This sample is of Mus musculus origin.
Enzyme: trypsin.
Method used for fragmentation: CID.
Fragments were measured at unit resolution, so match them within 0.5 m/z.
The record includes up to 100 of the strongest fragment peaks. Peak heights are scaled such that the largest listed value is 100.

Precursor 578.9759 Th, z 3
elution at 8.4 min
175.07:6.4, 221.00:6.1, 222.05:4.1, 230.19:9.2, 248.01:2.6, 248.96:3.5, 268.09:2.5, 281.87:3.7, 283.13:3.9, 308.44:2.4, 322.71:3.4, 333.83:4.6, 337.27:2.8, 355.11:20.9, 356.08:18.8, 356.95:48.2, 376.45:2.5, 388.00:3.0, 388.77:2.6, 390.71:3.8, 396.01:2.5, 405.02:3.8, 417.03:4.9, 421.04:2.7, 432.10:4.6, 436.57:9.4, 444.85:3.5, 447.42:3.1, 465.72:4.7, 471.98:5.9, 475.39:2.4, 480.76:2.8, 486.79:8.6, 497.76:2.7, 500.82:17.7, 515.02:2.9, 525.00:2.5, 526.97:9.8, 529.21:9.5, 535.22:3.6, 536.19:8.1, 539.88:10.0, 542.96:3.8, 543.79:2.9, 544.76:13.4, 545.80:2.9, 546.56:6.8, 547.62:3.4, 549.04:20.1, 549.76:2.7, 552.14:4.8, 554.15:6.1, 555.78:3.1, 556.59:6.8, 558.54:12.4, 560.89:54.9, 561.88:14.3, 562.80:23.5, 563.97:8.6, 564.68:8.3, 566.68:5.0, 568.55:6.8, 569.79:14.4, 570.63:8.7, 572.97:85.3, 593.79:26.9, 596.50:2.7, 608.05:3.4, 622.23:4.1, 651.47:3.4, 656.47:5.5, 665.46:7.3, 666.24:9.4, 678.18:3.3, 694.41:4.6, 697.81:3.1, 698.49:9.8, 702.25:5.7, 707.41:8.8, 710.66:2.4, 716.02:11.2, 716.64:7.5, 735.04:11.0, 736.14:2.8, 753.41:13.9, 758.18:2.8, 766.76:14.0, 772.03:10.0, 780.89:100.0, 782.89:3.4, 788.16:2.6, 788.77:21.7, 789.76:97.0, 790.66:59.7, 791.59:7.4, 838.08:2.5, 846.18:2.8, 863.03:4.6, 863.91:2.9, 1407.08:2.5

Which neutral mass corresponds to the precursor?
1733.906 Da = 3 × (m/z − 1.00728).

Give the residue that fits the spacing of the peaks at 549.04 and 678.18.
Delta = 129.14; match: glutamate (E) (residue mass 129.04).

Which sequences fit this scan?
(tmt)-GK(tmt)GGNQGEGSTER [high, 99%]

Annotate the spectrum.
{"b12++": 780.89, "precursor-H2O+++": 572.97, "b8++": 593.79, "y5": 549.04, "b6++": 500.82, "b12-H2O++": 772.03, "b7++": 529.21, "b10++": 666.24, "b11-H2O++": 707.41, "y1": 175.07, "y6": 678.18}